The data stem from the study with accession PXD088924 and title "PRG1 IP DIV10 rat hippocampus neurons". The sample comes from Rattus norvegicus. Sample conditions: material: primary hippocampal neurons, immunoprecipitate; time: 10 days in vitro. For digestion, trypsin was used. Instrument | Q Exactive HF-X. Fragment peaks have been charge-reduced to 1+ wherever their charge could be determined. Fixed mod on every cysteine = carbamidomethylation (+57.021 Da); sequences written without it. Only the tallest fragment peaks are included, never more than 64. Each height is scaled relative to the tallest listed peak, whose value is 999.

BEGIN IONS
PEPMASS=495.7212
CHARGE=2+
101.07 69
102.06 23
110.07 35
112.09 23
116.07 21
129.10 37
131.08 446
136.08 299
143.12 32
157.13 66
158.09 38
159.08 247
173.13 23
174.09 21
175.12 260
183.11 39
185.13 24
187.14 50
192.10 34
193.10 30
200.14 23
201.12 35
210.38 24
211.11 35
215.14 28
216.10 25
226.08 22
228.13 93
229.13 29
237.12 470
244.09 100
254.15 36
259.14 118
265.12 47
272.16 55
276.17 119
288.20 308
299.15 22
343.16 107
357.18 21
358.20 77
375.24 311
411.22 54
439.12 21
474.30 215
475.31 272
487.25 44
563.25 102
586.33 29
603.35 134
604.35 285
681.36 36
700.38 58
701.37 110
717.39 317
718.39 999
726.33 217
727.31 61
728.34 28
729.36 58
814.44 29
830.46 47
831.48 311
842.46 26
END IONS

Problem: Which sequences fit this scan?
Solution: TYYCDLR, fairly high

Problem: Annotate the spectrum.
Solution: 112.09 immonium R-NH3, 136.08 immonium Y, 158.09 y1-NH3, 175.12 y1, 237.12 a2, 265.12 b2, 288.20 y2, 563.25 y4, 726.33 y5